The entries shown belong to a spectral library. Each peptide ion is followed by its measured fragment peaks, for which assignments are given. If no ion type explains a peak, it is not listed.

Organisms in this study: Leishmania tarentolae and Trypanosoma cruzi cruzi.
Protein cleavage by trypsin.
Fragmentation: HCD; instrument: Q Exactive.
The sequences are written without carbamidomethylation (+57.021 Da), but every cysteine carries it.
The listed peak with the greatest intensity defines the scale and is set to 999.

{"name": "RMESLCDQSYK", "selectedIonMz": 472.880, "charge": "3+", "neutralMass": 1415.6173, "mz_array": [102.055, 104.053, 129.102, 130.087, 133.043, 136.076, 147.113, 209.103, 288.148, 310.177, 313.115, 331.123, 389.198, 397.208, 404.123, 417.191, 476.227, 486.214, 504.224, 508.245, 525.266, 589.313, 617.306, 640.297, 800.323], "intensity_array": [70, 147, 249, 148, 672, 395, 268, 73, 101, 158, 69, 55, 58, 223, 91, 297, 184, 325, 999, 186, 114, 360, 382, 344, 469], "assignment": ["Imm-E", "Imm-M", "y1-H2O", "y1-NH3", "Imm-C(cam)", "Imm-Y", "y1", "b3(2+)", "b2", "y2", "internal DQS-H2O", "internal DQS", "a3", "y3", "internal CDQ", "b3", "a4", "b4-H2O", "b4", "y4-NH3", "y4", "a5", "b5", "y5", "y6"]}
How sure: almost certain

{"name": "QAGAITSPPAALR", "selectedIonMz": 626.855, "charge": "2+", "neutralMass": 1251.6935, "mz_array": [101.071, 129.066, 172.108, 175.119, 182.092, 183.077, 200.103, 215.139, 239.114, 240.097, 242.150, 257.125, 288.203, 300.167, 310.151, 311.134, 312.695, 313.186, 328.161, 359.241, 413.254, 423.235, 424.219, 441.247, 524.284, 525.267, 527.335, 607.356, 611.315, 617.849, 624.383, 711.415, 812.463, 925.548, 996.589, 1053.606, 1124.651], "intensity_array": [119, 25, 238, 117, 130, 73, 297, 67, 61, 65, 40, 116, 26, 47, 222, 381, 49, 46, 263, 21, 28, 87, 74, 41, 23, 68, 63, 53, 30, 216, 569, 439, 999, 353, 76, 352, 45], "assignment": ["a1", "internal AG", "a2", "y1", "b2-H2O", "b2-NH3", "b2", "internal IT", "b3-H2O", "b3-NH3", "internal GAI", "b3", "y2", "a4", "b4-H2O", "b4-NH3", "y6(2+)", "internal AGAI", "b4", "y3", "y4-NH3", "b5-H2O", "b5-NH3", "b5", "b6-H2O", "b6-NH3", "y5", "y6-NH3", "b7-H2O", "p-H2O(2+)", "y6", "y7", "y8", "y9", "y10", "y11", "y12"]}
How sure: almost certain